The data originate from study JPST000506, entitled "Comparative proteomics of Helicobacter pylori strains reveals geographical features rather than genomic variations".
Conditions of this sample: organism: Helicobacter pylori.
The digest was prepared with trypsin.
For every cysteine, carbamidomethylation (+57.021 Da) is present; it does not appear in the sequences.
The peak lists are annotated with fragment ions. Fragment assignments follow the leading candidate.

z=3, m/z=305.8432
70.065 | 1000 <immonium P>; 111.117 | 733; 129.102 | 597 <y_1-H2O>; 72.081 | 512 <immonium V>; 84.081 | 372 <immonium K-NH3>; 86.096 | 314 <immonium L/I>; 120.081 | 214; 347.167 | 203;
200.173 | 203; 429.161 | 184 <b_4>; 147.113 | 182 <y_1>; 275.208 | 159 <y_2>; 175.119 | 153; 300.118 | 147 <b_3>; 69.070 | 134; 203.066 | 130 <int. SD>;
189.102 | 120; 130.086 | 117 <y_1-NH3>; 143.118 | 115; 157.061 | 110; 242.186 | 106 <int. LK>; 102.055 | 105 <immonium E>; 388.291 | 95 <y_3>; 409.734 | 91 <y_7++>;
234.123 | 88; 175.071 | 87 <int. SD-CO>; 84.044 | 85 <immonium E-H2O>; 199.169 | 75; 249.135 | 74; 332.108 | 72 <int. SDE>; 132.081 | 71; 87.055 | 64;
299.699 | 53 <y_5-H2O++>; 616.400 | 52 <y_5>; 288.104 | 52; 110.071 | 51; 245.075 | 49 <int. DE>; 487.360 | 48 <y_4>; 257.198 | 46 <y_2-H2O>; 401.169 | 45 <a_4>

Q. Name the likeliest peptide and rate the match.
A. PSDEVLKK [99%]

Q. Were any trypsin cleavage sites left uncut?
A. Yes; the enzyme missed 1, after K7.